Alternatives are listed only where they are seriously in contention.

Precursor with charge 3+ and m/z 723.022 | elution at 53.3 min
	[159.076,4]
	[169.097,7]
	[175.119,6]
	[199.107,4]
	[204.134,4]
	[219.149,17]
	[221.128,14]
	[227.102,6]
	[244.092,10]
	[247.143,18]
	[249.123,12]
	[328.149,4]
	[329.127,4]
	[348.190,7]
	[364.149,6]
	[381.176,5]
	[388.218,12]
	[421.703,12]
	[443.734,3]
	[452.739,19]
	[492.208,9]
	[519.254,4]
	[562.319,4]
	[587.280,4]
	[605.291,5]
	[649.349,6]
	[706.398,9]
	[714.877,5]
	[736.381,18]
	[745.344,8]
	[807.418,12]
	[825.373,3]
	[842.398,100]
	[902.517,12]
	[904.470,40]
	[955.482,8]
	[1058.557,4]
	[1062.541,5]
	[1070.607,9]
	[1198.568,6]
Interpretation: VFTPETNGSATGTPASSSSQLK (prob. 90%)
Mods: none; Molecular formula: C91H147N25O36; Matched intensity: 34%; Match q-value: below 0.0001; Protein's organism: Sparus aurata; Measured neutral mass: 2166.044 Da
Explained peaks: 219.149 [a2+]; 247.143 [b2+]; 328.149 [internal TPE]; 348.190 [b3+]; 443.734 [y9-H2O++]; 452.739 [y9++]; 562.319 [y5+]; 649.349 [y6+]; 736.381 [y7+]; 807.418 [y8+]; 904.470 [y9+]; 1062.541 [y11+]
Probable co-eluting peptide: TFDQLPPEESQR (2+, m/z 723.85): 175.119 [y1+]; 249.123 [b2+]; 364.149 [b3+]; 492.208 [b4+]; 519.254 [y4+]; 605.291 [b5+]; 745.344 [y6+]; 842.398 [y7+]; 955.482 [y8+]; 1198.568 [y10+]

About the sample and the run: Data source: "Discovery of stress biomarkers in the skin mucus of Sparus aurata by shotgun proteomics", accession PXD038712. The sample under study is from Sparus aurata. The sample: material: skin mucus; treatment: hypoxia. Peptides were generated by digestion with trypsin. Instrument used: Q Exactive.